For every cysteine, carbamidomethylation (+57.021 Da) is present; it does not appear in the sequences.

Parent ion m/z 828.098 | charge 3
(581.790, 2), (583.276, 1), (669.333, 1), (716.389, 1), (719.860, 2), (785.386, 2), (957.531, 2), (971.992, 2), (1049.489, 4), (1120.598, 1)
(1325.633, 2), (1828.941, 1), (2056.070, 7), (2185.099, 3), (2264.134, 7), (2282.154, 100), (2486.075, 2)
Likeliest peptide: SIPEINESLEHLYLQVNEINK [high]
Modified residues: none
Molecular formula: C110H176N28O37
Matched intensity: 88%
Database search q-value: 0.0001
Stretches of unproven order: S1-I2, E7-L12, L14-Q15, V16-K21
Peak identities: y_6 at 716.39; y_8 +LQ at 957.53; y_9 +Y at 1120.60; y_15 at 1828.94; y_16++ +N at 971.99; y_17 +I at 2056.07; y_18 +E at 2185.10; y_19 +P at 2282.15; y_19-H2O at 2264.13

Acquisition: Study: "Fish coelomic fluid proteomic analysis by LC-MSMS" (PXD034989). Enzymatic digestion was performed using trypsin. The measurements were made on timsTOF Pro.